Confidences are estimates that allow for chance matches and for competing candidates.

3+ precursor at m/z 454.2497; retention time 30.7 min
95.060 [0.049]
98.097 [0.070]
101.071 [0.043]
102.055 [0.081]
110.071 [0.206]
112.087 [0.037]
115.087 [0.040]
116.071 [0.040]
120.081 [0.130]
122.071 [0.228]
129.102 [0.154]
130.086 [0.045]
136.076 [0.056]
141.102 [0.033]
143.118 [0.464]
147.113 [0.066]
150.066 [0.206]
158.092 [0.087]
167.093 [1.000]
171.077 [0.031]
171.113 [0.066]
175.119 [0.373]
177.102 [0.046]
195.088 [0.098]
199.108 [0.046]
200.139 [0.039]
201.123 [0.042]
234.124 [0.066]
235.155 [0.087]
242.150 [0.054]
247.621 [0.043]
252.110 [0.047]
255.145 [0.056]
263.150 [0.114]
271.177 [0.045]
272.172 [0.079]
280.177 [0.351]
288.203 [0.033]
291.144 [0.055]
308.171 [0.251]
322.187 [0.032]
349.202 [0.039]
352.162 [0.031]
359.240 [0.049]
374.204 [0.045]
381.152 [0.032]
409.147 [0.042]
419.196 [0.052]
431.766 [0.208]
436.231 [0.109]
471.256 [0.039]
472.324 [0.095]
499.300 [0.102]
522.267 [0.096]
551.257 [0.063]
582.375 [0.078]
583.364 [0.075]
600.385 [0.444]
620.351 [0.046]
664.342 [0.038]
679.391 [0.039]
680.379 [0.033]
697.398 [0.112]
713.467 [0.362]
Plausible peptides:
1. (+57.02)-LEGHGLPTNLPR 0.70
2. LEGH(+57.02)GLPTNLPR 0.05
3. something unlisted 0.25
The fragments leave the site open.
Neutral mass: 1359.727 Da
Fragment matches under the best match:
m/z 102.055: imm E
m/z 110.071: imm H
m/z 112.087: imm R-NH3
m/z 143.118: a1
m/z 158.092: y1-NH3
m/z 171.113: b1
m/z 175.119: y1
m/z 247.621: b4²⁺
m/z 252.110: GHG internal
m/z 255.145: y2-NH3
m/z 272.172: y2
m/z 308.171: HGL internal
m/z 349.202: y6²⁺
m/z 381.152: EGHG internal
m/z 499.300: y4
m/z 551.257: b5
m/z 664.342: b6
m/z 679.391: y6-H2O
m/z 680.379: y6-NH3
m/z 697.398: y6

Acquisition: Sample conditions: genotype: wild type. Protease for the digest: trypsin. MS/MS fragmentation: HCD.